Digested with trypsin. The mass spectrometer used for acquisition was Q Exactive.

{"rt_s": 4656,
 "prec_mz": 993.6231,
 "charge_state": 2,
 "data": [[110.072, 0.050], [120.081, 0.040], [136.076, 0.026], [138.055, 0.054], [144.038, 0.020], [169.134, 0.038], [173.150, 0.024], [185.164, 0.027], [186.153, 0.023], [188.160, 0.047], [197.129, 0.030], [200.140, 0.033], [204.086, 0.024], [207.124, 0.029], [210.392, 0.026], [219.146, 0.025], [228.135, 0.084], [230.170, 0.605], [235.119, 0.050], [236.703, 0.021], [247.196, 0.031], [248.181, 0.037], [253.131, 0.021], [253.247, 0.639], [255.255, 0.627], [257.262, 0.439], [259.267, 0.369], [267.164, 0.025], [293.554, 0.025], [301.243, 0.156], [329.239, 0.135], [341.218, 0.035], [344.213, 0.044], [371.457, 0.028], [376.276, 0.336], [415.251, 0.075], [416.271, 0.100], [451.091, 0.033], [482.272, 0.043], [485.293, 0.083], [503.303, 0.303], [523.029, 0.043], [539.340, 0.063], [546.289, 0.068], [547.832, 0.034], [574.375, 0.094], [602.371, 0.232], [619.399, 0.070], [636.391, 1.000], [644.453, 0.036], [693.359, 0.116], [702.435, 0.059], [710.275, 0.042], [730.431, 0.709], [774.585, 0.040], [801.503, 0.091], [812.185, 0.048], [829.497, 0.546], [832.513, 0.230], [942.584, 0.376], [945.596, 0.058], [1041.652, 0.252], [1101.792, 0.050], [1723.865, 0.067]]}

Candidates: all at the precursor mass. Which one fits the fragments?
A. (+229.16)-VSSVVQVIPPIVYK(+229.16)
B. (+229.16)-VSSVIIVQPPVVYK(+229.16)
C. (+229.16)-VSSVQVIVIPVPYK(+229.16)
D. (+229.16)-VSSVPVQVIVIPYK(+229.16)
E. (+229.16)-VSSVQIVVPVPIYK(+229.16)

Which one? C, (+229.16)-VSSVQVIVIPVPYK(+229.16). Matched b and y ions: 9 for A, 8 for B, 13 for C, 8 for D and 11 for E.

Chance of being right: 99%
Annotation: 636.391 -> y3 | 730.431 -> b5 | 230.170 -> whole tag | 829.497 -> b6 | 942.584 -> b7 | 376.276 -> y1 | 503.303 -> b3 | 1041.652 -> b8 | 602.371 -> b4 | 832.513 -> y5 | 301.243 -> a1 | 329.239 -> b1 | 416.271 -> b2 | 574.375 -> a4 | 801.503 -> a6 | 228.135 -> internal VQ | 485.293 -> b3-H2O | 539.340 -> y2 | 702.435 -> a5 | 945.596 -> y6 | 169.134 -> internal PV-CO | 341.218 -> internal QVI | 200.140 -> internal VQ-CO | 197.129 -> internal PV | 136.076 -> Imm-Y